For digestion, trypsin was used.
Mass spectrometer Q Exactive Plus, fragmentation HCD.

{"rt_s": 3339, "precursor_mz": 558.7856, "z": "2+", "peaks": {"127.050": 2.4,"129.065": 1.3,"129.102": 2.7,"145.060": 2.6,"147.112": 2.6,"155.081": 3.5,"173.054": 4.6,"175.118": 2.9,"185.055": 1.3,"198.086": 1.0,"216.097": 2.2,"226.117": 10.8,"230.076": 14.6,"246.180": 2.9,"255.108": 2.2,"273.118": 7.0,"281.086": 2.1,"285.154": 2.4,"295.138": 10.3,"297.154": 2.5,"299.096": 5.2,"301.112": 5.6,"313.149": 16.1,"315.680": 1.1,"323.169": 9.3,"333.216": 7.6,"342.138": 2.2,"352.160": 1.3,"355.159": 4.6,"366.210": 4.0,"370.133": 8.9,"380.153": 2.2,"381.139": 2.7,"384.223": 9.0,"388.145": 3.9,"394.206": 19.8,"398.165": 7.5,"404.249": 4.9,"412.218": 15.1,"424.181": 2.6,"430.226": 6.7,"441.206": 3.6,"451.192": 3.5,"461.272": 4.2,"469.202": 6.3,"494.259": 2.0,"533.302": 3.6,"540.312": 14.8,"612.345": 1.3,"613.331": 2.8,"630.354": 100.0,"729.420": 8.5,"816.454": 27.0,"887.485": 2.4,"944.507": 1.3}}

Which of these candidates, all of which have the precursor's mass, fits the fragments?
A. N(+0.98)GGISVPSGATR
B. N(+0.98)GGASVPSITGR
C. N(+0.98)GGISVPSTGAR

N(+0.98)GGASVPSITGR, labeled B. For the b and y ions, the match counts are 5 for A, 12 for B and 5 for C.

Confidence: 0.98
Identified fragments: 630.354 y6 | 816.454 y8 | 230.076 b3 | 370.133 b5-H2O | 729.420 y7 | 273.118 a4 | 469.202 b6-H2O | 301.112 b4 | 173.054 b2 | 388.145 b5 | 533.302 y5 | 175.118 y1 | 613.331 y6-NH3 | 145.060 a2 | 887.485 y9 | 216.097 int. GAS | 612.345 y6-H2O | 129.065 int. GA | 944.507 y10 | 315.680 y6^2+ | 198.086 int. GAS-H2O